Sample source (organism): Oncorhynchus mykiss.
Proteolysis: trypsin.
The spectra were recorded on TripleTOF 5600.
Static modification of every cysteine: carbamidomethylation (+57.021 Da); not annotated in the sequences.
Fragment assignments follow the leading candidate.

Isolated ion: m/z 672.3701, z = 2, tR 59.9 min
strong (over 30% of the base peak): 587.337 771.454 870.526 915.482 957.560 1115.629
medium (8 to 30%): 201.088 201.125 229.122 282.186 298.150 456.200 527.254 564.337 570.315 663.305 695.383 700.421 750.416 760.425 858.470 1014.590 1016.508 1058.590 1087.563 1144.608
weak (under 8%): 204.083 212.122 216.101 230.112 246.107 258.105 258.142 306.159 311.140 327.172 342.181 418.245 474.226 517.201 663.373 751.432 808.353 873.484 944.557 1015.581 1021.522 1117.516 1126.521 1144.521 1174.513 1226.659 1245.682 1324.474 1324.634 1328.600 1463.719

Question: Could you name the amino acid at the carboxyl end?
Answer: It is arginine (R).

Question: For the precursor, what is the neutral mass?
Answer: Take the m/z, subtract 1.00728, multiply what remains by 2, and you get 1342.726 Da.

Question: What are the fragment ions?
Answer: y2 at 306.159; y5 at 587.337; y6 at 700.421; y7 at 771.454; y8 at 870.526; y9 at 957.560; y10 at 1014.590; y11 at 1115.629; b2 at 229.122; b5 at 474.226; y5-NH3 at 570.315; y12-H2O at 1226.659; a2 at 201.125; precursor-H2O 2+ at 663.373

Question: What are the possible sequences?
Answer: VETGSVALPAIMR (confidence 0.99)

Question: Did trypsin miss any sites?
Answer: Zero missed sites.